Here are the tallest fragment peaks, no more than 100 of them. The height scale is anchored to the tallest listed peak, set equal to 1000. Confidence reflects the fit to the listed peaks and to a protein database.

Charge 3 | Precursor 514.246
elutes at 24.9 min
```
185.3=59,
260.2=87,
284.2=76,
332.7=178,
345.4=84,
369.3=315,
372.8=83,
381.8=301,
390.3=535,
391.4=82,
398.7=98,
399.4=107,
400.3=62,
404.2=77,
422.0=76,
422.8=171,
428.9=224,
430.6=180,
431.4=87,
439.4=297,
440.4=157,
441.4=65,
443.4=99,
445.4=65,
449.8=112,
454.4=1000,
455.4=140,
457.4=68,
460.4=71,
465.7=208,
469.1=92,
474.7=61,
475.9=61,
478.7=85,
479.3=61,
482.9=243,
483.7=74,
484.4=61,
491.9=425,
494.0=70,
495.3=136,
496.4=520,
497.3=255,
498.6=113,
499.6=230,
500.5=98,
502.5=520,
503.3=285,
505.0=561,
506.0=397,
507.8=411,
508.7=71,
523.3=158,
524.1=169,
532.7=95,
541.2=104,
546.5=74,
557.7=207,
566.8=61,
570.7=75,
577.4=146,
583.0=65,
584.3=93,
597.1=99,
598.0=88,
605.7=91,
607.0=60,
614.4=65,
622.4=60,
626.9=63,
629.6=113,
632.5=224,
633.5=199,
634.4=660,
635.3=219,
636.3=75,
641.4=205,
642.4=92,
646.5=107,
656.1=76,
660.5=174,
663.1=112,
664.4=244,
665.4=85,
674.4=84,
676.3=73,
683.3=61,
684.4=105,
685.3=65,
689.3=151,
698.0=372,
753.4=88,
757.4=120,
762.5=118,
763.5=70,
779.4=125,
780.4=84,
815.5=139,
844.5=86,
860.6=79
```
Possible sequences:
1) AGHMVPADQGDMALK [almost certain]
PTMs: none
Share of listed intensity explained: 34%
Observed mass: 1539.716 Da
Annotation: 260.2 (y2) | 332.7 (b7^2+) | 381.8 (y7^2+) | 390.3 (b8^2+) | 439.4 (y8^2+) | 454.4 (b9^2+) | 482.9 (b10^2+) | 496.4 (b5) | 523.3 (y10^2+) | 577.4 (y5) | 634.4 (y6) | 635.3 (y6 iso1) | 641.4 (b13^2+) | 664.4 (b7) | 665.4 (b7 iso1) | 698.0 (b14^2+) | 762.5 (y7) | 763.5 (y7 iso1) | 779.4 (b8)

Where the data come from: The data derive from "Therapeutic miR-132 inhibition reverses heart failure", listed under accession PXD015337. Origin (species): Rattus norvegicus. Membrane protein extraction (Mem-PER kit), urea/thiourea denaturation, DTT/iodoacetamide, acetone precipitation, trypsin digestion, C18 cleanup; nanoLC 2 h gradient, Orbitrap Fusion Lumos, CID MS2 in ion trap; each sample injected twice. Experimental condition: material: neonatal rat cardiomyocytes, membrane protein fraction. Proteins were proteolysed with trypsin. MS used: Orbitrap Fusion Lumos. Fragment tolerance: 0.5 m/z.